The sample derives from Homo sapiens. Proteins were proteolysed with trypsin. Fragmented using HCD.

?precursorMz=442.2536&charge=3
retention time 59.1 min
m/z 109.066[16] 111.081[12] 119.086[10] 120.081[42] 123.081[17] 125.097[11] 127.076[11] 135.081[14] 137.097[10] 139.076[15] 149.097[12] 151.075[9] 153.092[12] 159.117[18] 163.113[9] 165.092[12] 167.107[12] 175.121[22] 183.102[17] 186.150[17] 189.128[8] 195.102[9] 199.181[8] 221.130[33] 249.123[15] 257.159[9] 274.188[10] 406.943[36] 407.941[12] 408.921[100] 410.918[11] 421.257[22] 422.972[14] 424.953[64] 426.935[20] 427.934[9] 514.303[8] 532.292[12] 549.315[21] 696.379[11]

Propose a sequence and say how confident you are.
TFLLGPFQFVR [99%]

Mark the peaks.
immonium F 120.081 | y1 175.121 | a2 221.130 | b2 249.123 | y2-17 257.159 | y2 274.188 | y3 421.257 | b5-18 514.303 | y4-17 532.292 | y4 549.315 | y5 696.379

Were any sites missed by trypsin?
No missed cleavages.

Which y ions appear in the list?
y1, y2, y3, y4 and y5.